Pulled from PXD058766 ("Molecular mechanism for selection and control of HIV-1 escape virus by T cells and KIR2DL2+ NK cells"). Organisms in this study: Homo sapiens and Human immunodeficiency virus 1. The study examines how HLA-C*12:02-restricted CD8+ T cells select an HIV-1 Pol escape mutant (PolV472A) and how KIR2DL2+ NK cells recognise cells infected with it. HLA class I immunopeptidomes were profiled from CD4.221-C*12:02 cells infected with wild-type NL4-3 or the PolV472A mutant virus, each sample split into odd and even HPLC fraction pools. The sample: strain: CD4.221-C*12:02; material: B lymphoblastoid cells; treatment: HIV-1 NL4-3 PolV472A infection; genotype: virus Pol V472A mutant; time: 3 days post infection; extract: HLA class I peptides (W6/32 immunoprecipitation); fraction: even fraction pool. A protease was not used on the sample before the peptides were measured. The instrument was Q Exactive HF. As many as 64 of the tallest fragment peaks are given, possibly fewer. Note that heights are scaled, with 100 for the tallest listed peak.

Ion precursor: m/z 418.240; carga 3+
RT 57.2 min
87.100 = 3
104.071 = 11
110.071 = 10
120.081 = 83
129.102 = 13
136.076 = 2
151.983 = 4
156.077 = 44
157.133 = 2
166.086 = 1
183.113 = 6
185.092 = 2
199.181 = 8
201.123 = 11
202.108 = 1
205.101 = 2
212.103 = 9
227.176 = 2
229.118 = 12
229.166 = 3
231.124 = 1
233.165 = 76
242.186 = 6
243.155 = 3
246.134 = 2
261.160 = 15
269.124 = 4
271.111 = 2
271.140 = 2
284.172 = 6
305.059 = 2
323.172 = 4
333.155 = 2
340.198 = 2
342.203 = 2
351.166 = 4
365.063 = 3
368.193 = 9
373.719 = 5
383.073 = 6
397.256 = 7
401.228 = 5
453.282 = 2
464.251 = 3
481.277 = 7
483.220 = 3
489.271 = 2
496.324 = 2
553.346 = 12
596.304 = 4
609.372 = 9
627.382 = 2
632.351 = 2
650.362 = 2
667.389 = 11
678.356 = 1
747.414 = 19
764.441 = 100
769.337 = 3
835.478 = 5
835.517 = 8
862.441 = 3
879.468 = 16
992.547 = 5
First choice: FIIDPNGVIKH
Estimated confidence: 99%
Modified residues: none; Chemical formula: C59H93N15O15; Monoisotopic mass: 1251.6976 Da; Bonds covered: 9 of 10; Protein's organism: Homo sapiens
Fragment annotation:
ion	m/z
y7	764.441
imm. F	120.081
a2	233.165
y1	156.077
y7-NH3	747.414
y8	879.468
b2	261.160
y5	553.346
ID internal	229.118
y6	667.389
ID-CO internal	201.123
imm. H	110.071
PNGVIK internal	609.372
PNGV internal	368.193
PN internal	212.103
II-CO internal	199.181
y3	397.256
PNGVI internal	481.277
y2	284.172
IK internal	242.186
y9	992.547
PNG internal	269.124
y8-NH3	862.441
NGV internal	271.140
II internal	227.176
y6-NH3	650.362
IID internal	342.203
y4	496.324
b4	489.271